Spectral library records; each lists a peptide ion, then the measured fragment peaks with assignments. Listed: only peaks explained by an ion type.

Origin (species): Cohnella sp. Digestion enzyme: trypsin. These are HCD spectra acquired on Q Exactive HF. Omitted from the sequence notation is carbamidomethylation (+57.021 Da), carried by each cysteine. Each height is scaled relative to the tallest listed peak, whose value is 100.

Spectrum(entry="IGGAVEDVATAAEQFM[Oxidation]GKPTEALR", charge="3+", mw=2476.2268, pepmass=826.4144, data={104.05: (31, "M immonium"), 120.08: (28, "F immonium"), 143.12: (33, "a2"), 171.11: (40, "b2"), 175.12: (31, "y1"), 186.09: (25, "int(GGA)"), 228.14: (54, "b3"), 271.18: (57, "y2-17"), 285.16: (64, "int(GGAV)"), 299.17: (75, "b4"), 370.25: (35, "a5"), 398.24: (25, "b5"), 686.38: (64, "y6"), 711.85: (23, "y12(2+)"), 747.37: (22, "y13(2+)"), 782.89: (29, "y14(2+)"), 833.42: (48, "y15(2+)"), 836.93: (22, "y16-64(2+)"), 837.44: (26, "y16-64(2+) 13C"), 868.94: (87, "y16(2+)"), 918.47: (30, "y17(2+)"), 975.99: (58, "y18(2+)"), 1008.50: (29, "y19-64(2+)"), 1040.51: (100, "y19(2+)"), 1058.04: (22, "y20-64(2+)"), 1090.04: (63, "y20(2+)"), 1182.58: (22, "y23(2+)"), 1183.08: (44, "y23(2+) 13C")})
How sure: 99%

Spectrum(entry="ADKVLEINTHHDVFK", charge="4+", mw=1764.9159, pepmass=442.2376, data={102.06: (19, "E immonium"), 110.07: (22, "H immonium"), 120.08: (35, "F immonium"), 129.10: (100, "y1-18"), 130.09: (30, "y1-17"), 147.11: (49, "y1"), 159.08: (9, "a2"), 197.13: (9, "y3(2+)"), 294.18: (19, "y2"), 315.16: (8, "b3"), 343.20: (8, "int(DKV)"), 391.70: (9, "y6(2+)"), 393.25: (9, "y3"), 396.22: (8, "b4-18"), 414.24: (27, "b4"), 490.74: (11, "y8-17(2+)"), 499.25: (33, "y8(2+)"), 527.32: (11, "b5"), 555.79: (16, "y9(2+)"), 611.31: (22, "y10-18(2+)"), 620.32: (16, "y10(2+)"), 645.34: (18, "y5"), 656.36: (20, "b6"), 717.37: (9, "y12-18(2+)"), 726.38: (18, "y12(2+)")})
How sure: 99%